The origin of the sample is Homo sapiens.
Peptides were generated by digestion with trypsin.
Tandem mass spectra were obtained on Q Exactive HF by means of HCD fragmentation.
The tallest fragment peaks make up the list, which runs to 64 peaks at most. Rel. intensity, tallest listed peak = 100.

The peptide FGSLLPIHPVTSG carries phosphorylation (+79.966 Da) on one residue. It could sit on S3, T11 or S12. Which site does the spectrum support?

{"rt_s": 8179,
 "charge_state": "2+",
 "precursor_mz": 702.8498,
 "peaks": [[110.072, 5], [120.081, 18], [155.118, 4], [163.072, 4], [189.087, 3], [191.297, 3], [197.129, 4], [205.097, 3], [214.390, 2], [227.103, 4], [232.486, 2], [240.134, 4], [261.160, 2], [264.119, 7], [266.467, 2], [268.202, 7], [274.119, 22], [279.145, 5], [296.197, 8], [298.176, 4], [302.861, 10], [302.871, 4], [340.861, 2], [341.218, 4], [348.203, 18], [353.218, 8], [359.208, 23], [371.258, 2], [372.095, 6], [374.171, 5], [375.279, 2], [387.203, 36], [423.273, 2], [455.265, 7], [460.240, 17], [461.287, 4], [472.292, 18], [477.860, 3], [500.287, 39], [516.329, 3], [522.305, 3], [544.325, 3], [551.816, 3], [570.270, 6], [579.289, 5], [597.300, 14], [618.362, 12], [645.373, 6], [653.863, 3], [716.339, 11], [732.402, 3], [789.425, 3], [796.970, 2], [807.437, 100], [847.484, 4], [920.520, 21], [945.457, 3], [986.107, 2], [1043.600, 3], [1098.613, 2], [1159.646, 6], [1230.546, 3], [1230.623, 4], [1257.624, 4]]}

The assignment to S3 agrees with y5 at 460.240, y8 at 807.437 and y9 at 920.520, while the assignment to T11 does not. S3, not S12, is consistent with y5 at 460.240, y8 at 807.437 and y9 at 920.520. The modification is assigned to S3: FGS[Phospho]LLPIHPVTSG.

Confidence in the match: 99%
Peak annotations: 807.437 y8; 500.287 b5-H3PO4; 387.203 b4-H3PO4; 274.119 b3-H3PO4; 920.520 y9; 348.203 PIH internal; 120.081 immonium F; 460.240 y5; 597.300 y6; 264.119 y3; 1159.646 y12-H3PO4; 372.095 b3; 645.373 PIHPVT internal; 110.072 immonium H; 579.289 y6-H2O; 197.129 PV internal; 163.072 y2; 461.287 LPIH internal; 847.484 b8-H3PO4; 298.176 PVT internal; 1257.624 y12; 544.325 PIHPV internal; 945.457 b8; 551.816 y11-H3PO4(2+); 1043.600 b10-H3PO4; 205.097 b2; 189.087 TS internal; 653.863 precursor-H3PO4(2+); 789.425 y8-H2O; 522.305 b10-H3PO4(2+)